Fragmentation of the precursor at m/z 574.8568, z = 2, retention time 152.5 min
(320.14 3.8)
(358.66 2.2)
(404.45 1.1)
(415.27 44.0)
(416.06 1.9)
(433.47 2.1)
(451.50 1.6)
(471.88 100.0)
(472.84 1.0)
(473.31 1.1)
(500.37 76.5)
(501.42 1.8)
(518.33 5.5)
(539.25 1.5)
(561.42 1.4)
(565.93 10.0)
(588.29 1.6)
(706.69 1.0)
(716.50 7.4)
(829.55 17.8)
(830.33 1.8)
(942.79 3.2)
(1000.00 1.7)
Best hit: (+304.21)-VLAQLLGM, probability 0.90
Theoretical neutral mass: 1147.6960 Da; Intensity explained: 15%; Taxon: Mus musculus; Measured neutral mass: 1147.699 Da; Order taken from the database: V1-Q4, G7-M8
Assigned peaks:
mz,ion
320.14,y3
433.47,y4
716.50,b4
829.55,b5
942.79,b6
565.93,precursor-H2O++

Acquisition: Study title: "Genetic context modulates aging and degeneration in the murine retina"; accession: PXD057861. Biological source: Mus musculus. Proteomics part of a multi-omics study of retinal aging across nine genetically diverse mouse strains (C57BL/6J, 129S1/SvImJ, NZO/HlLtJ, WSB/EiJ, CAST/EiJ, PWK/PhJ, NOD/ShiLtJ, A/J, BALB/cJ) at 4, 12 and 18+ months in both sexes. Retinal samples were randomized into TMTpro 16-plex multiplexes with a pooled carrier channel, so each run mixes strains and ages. Sample details: material: retina; mixed conditions: nine mouse strains at 4, 12 and 18 months, both sexes, plus pooled carrier channel. Cleaved with trypsin. Spectra were acquired by CID fragmentation; the instrument was Orbitrap Eclipse. Fragment masses are of low resolution, good to about 0.5 m/z.